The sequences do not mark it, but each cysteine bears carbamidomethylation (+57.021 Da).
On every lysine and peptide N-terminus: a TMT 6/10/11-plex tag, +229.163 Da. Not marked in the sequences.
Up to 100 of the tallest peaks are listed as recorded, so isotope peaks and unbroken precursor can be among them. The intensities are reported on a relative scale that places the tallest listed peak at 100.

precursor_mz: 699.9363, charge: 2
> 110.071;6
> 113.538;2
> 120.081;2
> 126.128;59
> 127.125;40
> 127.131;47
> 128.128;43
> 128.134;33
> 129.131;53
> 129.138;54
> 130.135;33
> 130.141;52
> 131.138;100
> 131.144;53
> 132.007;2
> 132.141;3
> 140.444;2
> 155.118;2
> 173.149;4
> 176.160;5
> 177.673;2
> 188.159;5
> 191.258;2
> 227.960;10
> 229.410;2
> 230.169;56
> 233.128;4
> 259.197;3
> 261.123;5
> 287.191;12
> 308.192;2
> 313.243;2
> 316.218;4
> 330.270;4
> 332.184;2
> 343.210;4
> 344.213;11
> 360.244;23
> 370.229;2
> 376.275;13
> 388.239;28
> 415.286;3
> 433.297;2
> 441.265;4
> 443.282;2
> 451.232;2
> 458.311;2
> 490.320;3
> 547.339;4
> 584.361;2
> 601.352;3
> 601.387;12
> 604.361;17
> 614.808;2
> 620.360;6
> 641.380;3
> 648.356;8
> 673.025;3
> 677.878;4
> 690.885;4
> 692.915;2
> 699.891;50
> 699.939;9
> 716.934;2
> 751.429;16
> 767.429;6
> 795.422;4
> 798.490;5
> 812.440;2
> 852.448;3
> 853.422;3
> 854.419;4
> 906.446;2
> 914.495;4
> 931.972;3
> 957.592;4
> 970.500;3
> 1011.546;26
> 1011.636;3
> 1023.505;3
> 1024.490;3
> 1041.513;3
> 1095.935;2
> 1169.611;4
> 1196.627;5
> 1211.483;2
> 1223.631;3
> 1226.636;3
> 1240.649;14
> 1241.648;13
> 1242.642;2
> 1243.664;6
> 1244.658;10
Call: GTPVTLPAGK (secure, 98%)
Bonds covered: 6 of 9; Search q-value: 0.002; From protein: GH11113p (Galk, Q95U34); Position in protein: 234-243; Species: Drosophila melanogaster; Precursor neutral mass: 1397.858 Da
Assigned peaks:
y_1: 376.275
y_2: 433.297
y_4: 601.387
y_8: 1011.636
b_1: 287.191
b_2: 388.239
b_4: 584.361
b_6: 798.490
y_2-18: 415.286
b_2-18: 370.229
a_1: 259.197
a_2: 360.244
prec(2+): 699.939
tag ion: 230.169
tag reporter: 126.128
tag reporter: 127.125
tag reporter: 127.131
tag reporter: 128.128
tag reporter: 128.134
tag reporter: 129.131
tag reporter: 129.138
tag reporter: 130.135
tag reporter: 130.141
tag reporter: 131.138
tag reporter: 131.144
tag reporter 13C: 132.141

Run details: Material from Drosophila melanogaster was analysed. Sample details: material: embryos; time: 18-24 h after egg laying; extract: anti-HA immunoprecipitation; mixed conditions: BRWD3-HA IP and Oregon-R control IP, 3 replicates each. The enzyme used for digestion was trypsin. The mass spectrometer used was Orbitrap Fusion, with HCD as the fragmentation method.